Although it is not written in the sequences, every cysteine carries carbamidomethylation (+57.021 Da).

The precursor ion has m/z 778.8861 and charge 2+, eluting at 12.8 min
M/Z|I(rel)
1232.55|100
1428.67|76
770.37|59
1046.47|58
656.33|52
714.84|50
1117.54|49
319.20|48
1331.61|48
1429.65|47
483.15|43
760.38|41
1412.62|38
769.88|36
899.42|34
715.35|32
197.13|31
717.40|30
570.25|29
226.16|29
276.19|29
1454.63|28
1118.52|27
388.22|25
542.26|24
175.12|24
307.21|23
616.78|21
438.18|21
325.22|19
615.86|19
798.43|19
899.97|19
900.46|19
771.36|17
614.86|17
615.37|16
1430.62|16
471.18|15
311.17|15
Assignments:
  175.12 y1
  656.33 y5
  771.36 y6
  899.42 y7
  1046.47 y8
  1117.54 y9
  1232.55 y10
  616.78 y10²⁺
  1331.61 y11
  1428.67 y12
  714.84 y12²⁺
  226.16 b2
  325.22 b3
  307.21 b3-H2O
  769.88 p-H2O²⁺
  770.37 p-NH3²⁺
  197.13 internal PV
Candidate peptides:
1. KPVDAFQDCHLAR (99%)
PTMs: only the fixed ones
Molecular formula: C67H105N21O20S
Error: +0.7 ppm
Explained intensity: 54%
Backbone bonds with an ion: 9 of 12
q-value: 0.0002
Protein: Lactotransferrin (LTF, M3YUR9)
Observed mass: 1555.758 Da

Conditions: Taxonomy: Mustela nigripes. Semen from wild and captive black-footed ferrets kept on different diets (wild prairie dog diet, control horsemeat diet, vitamin E supplemented diet, carcass diet) was profiled by proteomics and transcriptomics to explore links between diet, captivity and fertility. For proteomics, semen from animals of the same diet group was pooled because protein amounts were small. Semen pellets lysed in RIPA buffer with protease/phosphatase inhibitors; S-Trap tryptic digestion; C18 nanoLC (60 min) on Orbitrap Exploris 480, data-dependent top-30 HCD acquisition; label-free quantification with MSFragger/IonQuant. Sample details: material: semen (pooled by diet group); method: C18 nanoLC 60 min, Orbitrap Exploris 480, data-dependent acquisition. Digestion protease: trypsin.